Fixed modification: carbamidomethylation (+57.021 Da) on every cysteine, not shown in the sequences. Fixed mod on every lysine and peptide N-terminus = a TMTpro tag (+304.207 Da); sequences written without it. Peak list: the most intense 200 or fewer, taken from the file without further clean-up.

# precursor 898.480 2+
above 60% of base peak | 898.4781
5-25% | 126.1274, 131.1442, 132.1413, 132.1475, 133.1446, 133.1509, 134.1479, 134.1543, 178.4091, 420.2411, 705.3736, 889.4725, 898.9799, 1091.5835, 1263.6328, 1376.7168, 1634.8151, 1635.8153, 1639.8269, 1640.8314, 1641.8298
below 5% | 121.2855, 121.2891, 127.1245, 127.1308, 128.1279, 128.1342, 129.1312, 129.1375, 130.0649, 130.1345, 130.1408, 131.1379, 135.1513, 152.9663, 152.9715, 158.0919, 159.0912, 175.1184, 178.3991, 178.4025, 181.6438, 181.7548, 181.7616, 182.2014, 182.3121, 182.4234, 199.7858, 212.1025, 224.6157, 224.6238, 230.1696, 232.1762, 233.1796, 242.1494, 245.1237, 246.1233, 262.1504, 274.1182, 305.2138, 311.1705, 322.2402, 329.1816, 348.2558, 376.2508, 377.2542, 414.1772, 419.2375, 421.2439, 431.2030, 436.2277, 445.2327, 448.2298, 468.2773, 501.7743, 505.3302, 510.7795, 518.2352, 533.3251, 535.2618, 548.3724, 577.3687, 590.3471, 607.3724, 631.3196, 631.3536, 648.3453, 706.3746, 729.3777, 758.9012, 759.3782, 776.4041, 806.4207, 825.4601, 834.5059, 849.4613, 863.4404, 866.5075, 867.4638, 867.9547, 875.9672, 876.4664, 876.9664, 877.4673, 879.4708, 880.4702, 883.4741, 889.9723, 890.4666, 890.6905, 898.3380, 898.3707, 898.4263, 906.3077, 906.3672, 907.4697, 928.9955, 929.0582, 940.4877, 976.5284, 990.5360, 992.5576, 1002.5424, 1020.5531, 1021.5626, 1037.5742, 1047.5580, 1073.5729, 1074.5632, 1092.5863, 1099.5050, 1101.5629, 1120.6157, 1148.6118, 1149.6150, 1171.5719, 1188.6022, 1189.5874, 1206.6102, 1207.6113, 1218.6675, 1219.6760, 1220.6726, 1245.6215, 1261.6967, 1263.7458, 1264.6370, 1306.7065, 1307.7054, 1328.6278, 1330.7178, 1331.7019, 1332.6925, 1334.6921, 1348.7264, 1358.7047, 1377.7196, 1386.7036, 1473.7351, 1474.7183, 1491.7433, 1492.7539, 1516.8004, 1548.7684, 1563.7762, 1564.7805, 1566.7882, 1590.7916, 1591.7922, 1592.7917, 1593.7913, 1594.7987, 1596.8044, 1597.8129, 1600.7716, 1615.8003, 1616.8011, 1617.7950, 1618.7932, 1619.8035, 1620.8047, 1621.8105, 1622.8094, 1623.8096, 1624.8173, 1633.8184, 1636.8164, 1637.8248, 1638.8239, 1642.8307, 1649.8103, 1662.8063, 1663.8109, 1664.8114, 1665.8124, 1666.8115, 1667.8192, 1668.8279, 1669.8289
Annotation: reporter ion 126.13 | reporter ion 127.12 | reporter ion 127.13 | reporter ion 128.13 | reporter ion 128.13 | reporter ion 129.13 | reporter ion 129.14 | reporter ion 130.13 | reporter ion 130.14 | reporter ion 131.14 | reporter ion 131.14 | reporter ion 132.14 | reporter ion 132.15 | reporter ion 133.14 | reporter ion 133.15 | reporter ion 134.15 | reporter ion 134.15 | reporter ion 135.15 | y1-NH3 158.09 | Imm-W 159.09 | y1 175.12 | int IQ 242.15 | y2-NH3 245.12 | int SW-CO 246.12 | y2 262.15 | int SW 274.12 | intact tag 305.21 | int QLS-H2O 311.17 | int QLS 329.18 | b1 420.24 | b1 iso1 421.24 | y3-NH3 431.20 | y3 448.23 | a2 505.33 | y4-NH3 518.24 | b2 533.33 | y4 535.26 | b3 590.35 | y5-NH3 631.32 | y5 648.35 | b4 705.37 | b4 iso1 706.37 | y6-NH3 759.38 | y6 776.40 | b5 806.42 | a6 879.47 | precursor^2 898.48 | precursor^2 iso1 898.98 | b6 907.47 | y8 990.54 | a7 992.56 | b7-H2O 1002.54 | b7 1020.55 | b7 iso1 1021.56 | y9-H2O 1073.57 | y9-NH3 1074.56 | y9 1091.58 | y9 iso1 1092.59 | a8 1120.62 | b8 1148.61 | b8 iso1 1149.62 | y10-H2O 1188.60 | y10-NH3 1189.59 | y10 1206.61 | y10 iso1 1207.61 | y11-H2O 1245.62 | b9 1261.70 | y11 1263.63 | y11 iso1 1264.64 | b10-H2O 1330.72 | b10-NH3 1331.70 | b10 1348.73 | y12-H2O 1358.70 | y12 1376.72 | y12 iso1 1377.72 | b11-H2O 1516.80
Leading candidate: DIGDTTIQLSWSR (0.99)
Elemental formula: C72[13C]7H127N19[15N]2O26
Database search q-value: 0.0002
Taxon: Homo sapiens
Measured neutral mass: 1794.945 Da
Residues whose order the peaks leave open: none

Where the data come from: The analysed material came from Homo sapiens. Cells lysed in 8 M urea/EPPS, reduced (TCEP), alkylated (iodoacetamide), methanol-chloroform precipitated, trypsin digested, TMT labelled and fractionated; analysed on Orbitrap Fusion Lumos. The enzyme used for digestion was trypsin. The spectra come from Orbitrap Fusion Lumos, and fragmentation was by HCD.